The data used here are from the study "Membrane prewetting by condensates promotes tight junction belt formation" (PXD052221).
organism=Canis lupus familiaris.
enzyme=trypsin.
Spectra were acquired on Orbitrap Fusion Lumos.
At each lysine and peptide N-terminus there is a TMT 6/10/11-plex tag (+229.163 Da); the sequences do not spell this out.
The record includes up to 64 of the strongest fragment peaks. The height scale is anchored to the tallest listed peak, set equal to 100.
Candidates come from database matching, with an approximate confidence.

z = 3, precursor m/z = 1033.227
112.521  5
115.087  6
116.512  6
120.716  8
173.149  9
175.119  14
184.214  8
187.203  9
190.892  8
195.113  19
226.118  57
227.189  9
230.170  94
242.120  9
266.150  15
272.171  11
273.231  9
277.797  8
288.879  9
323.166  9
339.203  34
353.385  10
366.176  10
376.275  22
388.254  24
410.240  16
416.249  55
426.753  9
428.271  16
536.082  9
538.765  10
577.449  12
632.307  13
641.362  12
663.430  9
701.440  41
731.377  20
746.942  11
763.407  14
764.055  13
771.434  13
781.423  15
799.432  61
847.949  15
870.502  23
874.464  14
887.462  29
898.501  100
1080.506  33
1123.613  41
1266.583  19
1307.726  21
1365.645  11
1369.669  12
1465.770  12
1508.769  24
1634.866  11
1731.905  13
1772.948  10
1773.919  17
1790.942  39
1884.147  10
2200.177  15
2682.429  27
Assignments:
175.119  y1
195.113  PP internal
226.118  PQ internal
230.170  tag ion
266.150  APP internal
272.171  y2
339.203  PQL internal
388.254  a1
410.240  PQLA internal
416.249  b1
428.271  y3
641.362  b3
763.407  y14^2+
771.434  a5
781.423  b5-H2O
799.432  b5
870.502  a6
887.462  y17-NH3^2+
898.501  b6
1123.613  b8
1307.726  b10
1508.769  y14-NH3
1773.919  y17-NH3
1790.942  y17
2200.177  y21
2682.429  y26
Candidate: WPQGTVPQLAPPAPAASEITTTPERPR (0.90)
Formula: C136[13C]4H222N37[15N]O41
Calculated monoisotopic mass: 3096.6559 Da
Matched intensity: 63%
Cleavages seen: 10 of 26
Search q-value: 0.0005
Protein: Multifunctional protein CAD (CAD, A0A8C0MFG4)
Residues: 1812-1838
Taxon: Canis lupus